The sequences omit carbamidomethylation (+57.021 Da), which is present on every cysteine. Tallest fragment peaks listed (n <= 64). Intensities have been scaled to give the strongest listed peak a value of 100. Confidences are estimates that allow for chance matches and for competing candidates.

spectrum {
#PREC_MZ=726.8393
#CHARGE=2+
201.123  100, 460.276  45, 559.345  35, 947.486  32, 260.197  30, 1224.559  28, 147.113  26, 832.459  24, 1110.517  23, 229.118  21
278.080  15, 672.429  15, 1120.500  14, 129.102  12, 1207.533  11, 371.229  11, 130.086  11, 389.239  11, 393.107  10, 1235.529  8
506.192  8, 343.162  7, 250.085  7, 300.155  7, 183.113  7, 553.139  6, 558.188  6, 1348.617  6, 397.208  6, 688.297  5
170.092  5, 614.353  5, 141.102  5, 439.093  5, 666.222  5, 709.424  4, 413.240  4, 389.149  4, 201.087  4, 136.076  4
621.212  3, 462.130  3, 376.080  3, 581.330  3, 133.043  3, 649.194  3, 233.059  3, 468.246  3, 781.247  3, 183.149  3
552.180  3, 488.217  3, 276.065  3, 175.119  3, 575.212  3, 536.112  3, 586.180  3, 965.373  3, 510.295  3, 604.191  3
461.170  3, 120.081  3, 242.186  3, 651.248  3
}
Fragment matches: y1 +K 147.11, y2 +I 260.20, y3 +E 389.24, y4 +A 460.28, y5 +V 559.35, y6 +I 672.43, y7 +C 832.46, y8 +D 947.49, y9 +M[+31.9898] 1110.52, y10 +N 1224.56, b2 +DL 229.12, b3 +N 343.16, b4 +M[+31.9898] 506.19, b6 +DC 781.25, y1-H2O 129.10, y1-NH3 130.09, y2-H2O 242.19, y3-H2O 371.23, y10-NH3 1207.53, b5-NH3 604.19, a2 201.12, int AE 201.09, int NM[+31.9898]-CO 250.09, int DC 276.07, int NM[+31.9898] 278.08, int VAE 300.16, int DCI 389.15, int NM[+31.9898]D 393.11, int IVAE 413.24, int M[+31.9898]DC 439.09, int DCIV 488.22, int M[+31.9898]DCI 552.18, int NM[+31.9898]DC 553.14, imm. C(cam) 133.04
Ranked matches:
  DLNM[+31.9898]DCIVAEIK	0.90
PTMs: dioxidation on M4
Elemental formula: C59H101N15O23S2
Error: +0.3 ppm
Bonds covered: 10 of 11
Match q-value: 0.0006
Precursor neutral mass: 1451.664 Da

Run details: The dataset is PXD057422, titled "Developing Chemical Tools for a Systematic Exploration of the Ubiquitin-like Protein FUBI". Source species: Homo sapiens. The sample: strain: HEK293T; material: cell lysate pulldown; extract: neutravidin affinity pulldown. Cleaved with trypsin. Spectra were acquired on Orbitrap Exploris 480. The peak lists were processed by MaxQuant, which moves fragments of known charge to their 1+ m/z.